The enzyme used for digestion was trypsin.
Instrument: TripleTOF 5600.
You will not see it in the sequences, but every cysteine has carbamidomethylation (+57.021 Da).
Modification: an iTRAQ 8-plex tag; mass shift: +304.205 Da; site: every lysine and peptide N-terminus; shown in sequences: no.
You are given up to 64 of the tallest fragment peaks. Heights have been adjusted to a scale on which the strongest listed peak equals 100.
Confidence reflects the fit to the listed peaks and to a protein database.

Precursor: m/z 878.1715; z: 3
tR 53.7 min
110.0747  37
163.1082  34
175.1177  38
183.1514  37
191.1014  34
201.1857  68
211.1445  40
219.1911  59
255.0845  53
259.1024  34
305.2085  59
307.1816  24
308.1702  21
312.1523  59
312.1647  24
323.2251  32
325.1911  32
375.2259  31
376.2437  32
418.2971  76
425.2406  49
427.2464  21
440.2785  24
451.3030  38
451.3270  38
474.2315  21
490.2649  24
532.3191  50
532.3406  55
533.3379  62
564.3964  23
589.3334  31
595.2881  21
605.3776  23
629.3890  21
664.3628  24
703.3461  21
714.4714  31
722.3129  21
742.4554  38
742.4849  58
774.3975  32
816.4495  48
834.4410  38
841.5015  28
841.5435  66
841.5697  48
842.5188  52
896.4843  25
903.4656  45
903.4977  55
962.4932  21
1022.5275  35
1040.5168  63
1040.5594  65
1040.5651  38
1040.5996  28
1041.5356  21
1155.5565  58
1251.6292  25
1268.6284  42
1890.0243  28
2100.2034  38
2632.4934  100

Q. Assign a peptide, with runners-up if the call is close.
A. INPLVPVDLVIDHSVQVDVTR - 0.99

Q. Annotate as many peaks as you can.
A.
175.1177 → y1 +R
490.2649 → y4 +DVT
589.3334 → y5 +V
816.4495 → y7 +VQ
903.4977 → y8 +S
1040.5594 → y9 +H
1155.5565 → y10 +D
896.4843 → y16^2
418.2971 → b1 +I
532.3406 → b2 +N
629.3890 → b3 +P
742.4849 → b4 +L
841.5435 → b5 +V
1022.5275 → y9-H2O
1251.6292 → y11-NH3
2632.4934 → p
425.2406 → int. PVDL

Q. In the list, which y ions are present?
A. y1, y4, y5, y7, y8, y9, y10 and y16.

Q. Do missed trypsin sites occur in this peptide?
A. Missed cleavages: none.

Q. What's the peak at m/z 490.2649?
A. m/z: 490.2649 | Ion: y4 | Description: the last 4 residues (DVTR), charge 1+

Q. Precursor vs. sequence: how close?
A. Calc. m/z 878.1707, error +0.9 ppm.